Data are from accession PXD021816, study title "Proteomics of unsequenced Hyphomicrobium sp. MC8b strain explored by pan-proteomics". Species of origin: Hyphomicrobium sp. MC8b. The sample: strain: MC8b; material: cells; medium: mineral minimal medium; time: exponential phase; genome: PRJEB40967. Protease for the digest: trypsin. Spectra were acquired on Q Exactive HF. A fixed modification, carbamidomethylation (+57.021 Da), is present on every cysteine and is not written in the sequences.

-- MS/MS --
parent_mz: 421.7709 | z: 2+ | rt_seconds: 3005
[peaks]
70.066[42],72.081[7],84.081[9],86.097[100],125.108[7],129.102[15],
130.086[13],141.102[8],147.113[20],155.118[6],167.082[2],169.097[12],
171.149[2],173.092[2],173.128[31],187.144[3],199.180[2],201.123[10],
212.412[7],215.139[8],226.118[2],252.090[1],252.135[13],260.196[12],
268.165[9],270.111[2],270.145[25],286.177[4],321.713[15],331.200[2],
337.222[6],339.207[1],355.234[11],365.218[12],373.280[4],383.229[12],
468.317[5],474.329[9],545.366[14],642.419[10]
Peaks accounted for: 147.113 -> y1, 260.196 -> y2, 373.280 -> y3, 474.329 -> y4, 545.366 -> y5, 642.419 -> y6, 321.713 -> y6 2+, 201.123 -> b2, 129.102 -> y1-H2O, 130.086 -> y1-NH3, 173.128 -> a2, 141.102 -> int. PA-CO, 169.097 -> int. PA, 173.092 -> int. AT, 187.144 -> int. TL-CO, 215.139 -> int. TL, 252.135 -> int. PAT-H2O, 268.165 -> int. ATL-H2O, 270.145 -> int. PAT, 286.177 -> int. ATL, 383.229 -> int. PATL, 70.066 -> P immonium, 84.081 -> K-NH3 immonium, 86.097 -> L/I immonium
Candidate sequences: {"LSPATLLK": "99%"}
Modified residues: none
Formula: C39H71N9O11
Calculated mass: 841.5273 Da
Explained intensity: 84%
Bond coverage: 6 of 7
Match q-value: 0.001
From protein: Argininosuccinate synthase (argG, A0A1I7NT45)
Residues: 245-252
Residues the ladder does not order: L1-S2